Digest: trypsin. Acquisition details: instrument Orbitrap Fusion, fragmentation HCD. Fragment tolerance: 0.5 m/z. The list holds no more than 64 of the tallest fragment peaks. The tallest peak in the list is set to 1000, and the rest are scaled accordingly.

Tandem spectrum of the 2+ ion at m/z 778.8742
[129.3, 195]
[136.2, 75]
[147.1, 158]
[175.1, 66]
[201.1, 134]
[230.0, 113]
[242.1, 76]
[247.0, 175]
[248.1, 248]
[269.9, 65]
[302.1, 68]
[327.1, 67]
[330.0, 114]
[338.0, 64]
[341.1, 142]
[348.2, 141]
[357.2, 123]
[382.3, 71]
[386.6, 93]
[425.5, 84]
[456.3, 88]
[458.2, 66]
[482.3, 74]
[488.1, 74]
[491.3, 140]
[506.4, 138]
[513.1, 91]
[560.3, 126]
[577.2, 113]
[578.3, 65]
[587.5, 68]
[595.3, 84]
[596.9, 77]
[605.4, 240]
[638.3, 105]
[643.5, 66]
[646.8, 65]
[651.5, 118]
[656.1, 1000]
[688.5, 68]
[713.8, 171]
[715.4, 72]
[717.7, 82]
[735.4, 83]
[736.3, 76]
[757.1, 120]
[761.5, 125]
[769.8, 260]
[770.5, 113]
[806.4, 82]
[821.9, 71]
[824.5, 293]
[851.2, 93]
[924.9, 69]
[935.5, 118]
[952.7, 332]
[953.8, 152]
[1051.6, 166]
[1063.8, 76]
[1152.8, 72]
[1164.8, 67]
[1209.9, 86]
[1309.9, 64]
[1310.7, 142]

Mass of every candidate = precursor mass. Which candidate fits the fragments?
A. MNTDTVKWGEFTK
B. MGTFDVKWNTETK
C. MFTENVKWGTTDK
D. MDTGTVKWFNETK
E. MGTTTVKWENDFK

Which one? D, MDTGTVKWFNETK. How many b and y ions match? 6 for A, 6 for B, 3 for C, 18 for D and 2 for E.

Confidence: very strong, 99%
Assigned peaks: {"147.1": "y1", "247.0": "b2", "248.1": "y2", "348.2": "b3", "488.1": "b5-H2O", "491.3": "y4", "506.4": "b5", "605.4": "b6 or y10++", "638.3": "y5", "656.1": "y11++", "715.4": "b7-H2O", "769.8": "precursor-H2O++", "806.4": "y6-H2O", "824.5": "y6", "935.5": "y7-NH3", "952.7": "y7", "953.8": "y7 iso1", "1051.6": "y8", "1152.8": "y9", "1310.7": "y11"}